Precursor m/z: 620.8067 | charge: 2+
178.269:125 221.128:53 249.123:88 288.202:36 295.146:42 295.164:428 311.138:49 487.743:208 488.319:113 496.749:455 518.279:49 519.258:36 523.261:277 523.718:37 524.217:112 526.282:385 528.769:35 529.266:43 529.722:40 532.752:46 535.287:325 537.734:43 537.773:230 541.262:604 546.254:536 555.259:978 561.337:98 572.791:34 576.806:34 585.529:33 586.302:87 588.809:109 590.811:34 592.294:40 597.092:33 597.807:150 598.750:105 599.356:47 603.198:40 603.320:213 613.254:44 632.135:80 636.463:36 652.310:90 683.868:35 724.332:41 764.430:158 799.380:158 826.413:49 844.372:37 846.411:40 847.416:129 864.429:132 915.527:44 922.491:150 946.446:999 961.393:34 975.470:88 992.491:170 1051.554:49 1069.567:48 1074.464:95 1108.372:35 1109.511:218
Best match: TFQM(ox)KFFYI - very strong
PTMs: oxidation on M4 | Elemental formula: C62H85N11O14S | Precursor error: -0.8 ppm | Matched intensity: 51% | Cleavages seen: 7 of 8 | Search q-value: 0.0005 | Stretches of unproven order: T1-F2
Interpreted peaks: 295.164 is y2, 864.429 is y6, 992.491 is y7, 496.749 is y7(2+), 249.123 is b2, 524.217 is b4, 652.310 is b5, 799.380 is b6, 946.446 is b7, 1109.511 is b8, 555.259 is b8(2+), 975.470 is y7-NH3, 546.254 is b8-H2O(2+), 221.128 is a2, 588.809 is precursor-CH4SO(2+), 295.146 is FF internal, 311.138 is FY internal, 586.302 is KFFY internal

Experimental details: The sample comes from Homo sapiens. Conditions of this sample: extract: HLA ligand immunoaffinity purification; method: Orbitrap Fusion Lumos DDA. A protease was not used on the sample before the peptides were measured. Precursors were fragmented using CID.